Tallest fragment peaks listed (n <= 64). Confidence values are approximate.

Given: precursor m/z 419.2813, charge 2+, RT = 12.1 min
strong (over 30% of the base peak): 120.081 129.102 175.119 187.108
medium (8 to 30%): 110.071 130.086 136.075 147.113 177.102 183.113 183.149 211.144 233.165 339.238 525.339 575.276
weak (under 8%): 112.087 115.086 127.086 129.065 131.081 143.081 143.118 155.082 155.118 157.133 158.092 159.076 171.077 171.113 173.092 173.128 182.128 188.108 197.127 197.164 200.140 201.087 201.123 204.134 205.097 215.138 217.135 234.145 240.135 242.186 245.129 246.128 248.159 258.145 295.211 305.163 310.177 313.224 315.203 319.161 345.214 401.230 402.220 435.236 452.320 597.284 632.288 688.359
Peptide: KAIPIKPA
P(correct): 90%
Modifications: none; Elemental formula: C40H72N10O9; Calculated monoisotopic mass: 836.5484 Da; Precursor error: -0.4 ppm; Intensity explained: 16%; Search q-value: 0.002; Precursor neutral mass: 836.548 Da; Residues whose order the peaks leave open: K1-A2, P4-I5, P7-A8
Assigned peaks:
182.128,b2-H2O
183.113,b2-NH3
187.108,y2
197.127,b4-NH3++
200.140,b2
295.211,b3-H2O
313.224,b3
315.203,y3
525.339,y5

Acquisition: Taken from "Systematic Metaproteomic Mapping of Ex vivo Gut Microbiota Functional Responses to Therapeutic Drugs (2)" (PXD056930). The study tests how 312 therapeutic compounds affect the metaproteomes of six ex vivo cultured human gut microbiota, looking at functional redundancy and antimicrobial resistance proteins. This deposit holds two label-free runs from the drug-screen plates. Recorded for this sample: organism: human gut metagenome; material: feces (ex vivo cultured gut microbiota). Protein digestion was performed with trypsin. Recorded with HCD fragmentation (instrument: Orbitrap Exploris 480).